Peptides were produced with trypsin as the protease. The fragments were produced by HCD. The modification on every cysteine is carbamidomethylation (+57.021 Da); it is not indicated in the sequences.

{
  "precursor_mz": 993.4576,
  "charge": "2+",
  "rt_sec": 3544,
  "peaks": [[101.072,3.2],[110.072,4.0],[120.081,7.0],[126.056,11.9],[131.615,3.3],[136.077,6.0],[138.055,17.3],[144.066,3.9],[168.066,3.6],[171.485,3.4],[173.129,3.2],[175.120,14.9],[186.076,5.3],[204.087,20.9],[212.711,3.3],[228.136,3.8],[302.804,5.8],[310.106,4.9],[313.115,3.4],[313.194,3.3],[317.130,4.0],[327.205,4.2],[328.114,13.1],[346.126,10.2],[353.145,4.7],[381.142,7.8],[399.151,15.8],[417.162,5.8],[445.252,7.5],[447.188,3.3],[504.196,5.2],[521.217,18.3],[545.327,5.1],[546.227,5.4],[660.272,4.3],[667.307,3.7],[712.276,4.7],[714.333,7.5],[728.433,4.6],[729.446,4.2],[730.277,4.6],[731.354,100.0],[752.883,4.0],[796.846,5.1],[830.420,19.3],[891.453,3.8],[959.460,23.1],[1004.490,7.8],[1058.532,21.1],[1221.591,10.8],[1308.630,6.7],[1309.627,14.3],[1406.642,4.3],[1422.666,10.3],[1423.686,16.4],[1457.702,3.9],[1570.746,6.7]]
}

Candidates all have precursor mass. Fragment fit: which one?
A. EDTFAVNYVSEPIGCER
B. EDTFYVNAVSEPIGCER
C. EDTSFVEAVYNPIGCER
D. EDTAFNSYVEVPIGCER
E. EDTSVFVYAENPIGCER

Choose D, EDTAFNSYVEVPIGCER. Matched ions (b and y): 5 for A, 4 for B, 4 for C, 11 for D and 4 for E.

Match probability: 0.99
Fragment ions:
175.120	y1
521.217	y4
731.354	y6
830.420	y7
959.460	y8
1058.532	y9
1221.591	y10
1308.630	y11
1422.666	y12
346.126	b3
417.162	b4
504.196	y4-NH3
714.333	y6-NH3
328.114	b3-H2O
399.151	b4-H2O
546.227	b5-H2O
660.272	b6-H2O
120.081	Imm-F
136.077	Imm-Y